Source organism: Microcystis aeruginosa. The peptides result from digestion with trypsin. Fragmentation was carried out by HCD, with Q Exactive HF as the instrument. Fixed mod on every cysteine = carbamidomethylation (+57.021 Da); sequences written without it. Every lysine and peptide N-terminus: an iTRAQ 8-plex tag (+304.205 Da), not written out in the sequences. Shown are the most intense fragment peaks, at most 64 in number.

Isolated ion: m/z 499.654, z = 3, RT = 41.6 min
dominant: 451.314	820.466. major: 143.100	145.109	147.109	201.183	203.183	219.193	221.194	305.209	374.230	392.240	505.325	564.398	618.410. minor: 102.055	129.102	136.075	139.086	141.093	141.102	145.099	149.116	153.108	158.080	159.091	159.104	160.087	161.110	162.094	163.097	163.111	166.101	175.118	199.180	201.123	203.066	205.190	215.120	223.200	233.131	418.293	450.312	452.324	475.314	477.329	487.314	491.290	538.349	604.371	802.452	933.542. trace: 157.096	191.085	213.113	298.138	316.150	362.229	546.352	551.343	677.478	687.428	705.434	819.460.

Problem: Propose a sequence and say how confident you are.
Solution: ISLSDILK (0.99)

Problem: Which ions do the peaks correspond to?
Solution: [(451.31, "y1+"), (820.47, "b5+"), (505.33, "b2+"), (564.40, "y2+"), (305.21, "tag ion"), (618.41, "b3+"), (487.31, "b2-H2O+"), (418.29, "b1+"), (477.33, "a2+"), (802.45, "b5-H2O+"), (933.54, "b6+"), (705.43, "b4+"), (316.15, "LSD internal"), (687.43, "b4-H2O+"), (677.48, "y3+"), (298.14, "LSD-H2O internal")]

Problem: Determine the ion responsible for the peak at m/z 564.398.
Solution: Assignment for m/z 564.398: y2+, i.e. the last 2 residues (LK), charge 1+.

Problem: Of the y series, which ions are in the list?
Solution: y1, y2 and y3.

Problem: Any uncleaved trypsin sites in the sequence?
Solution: Zero.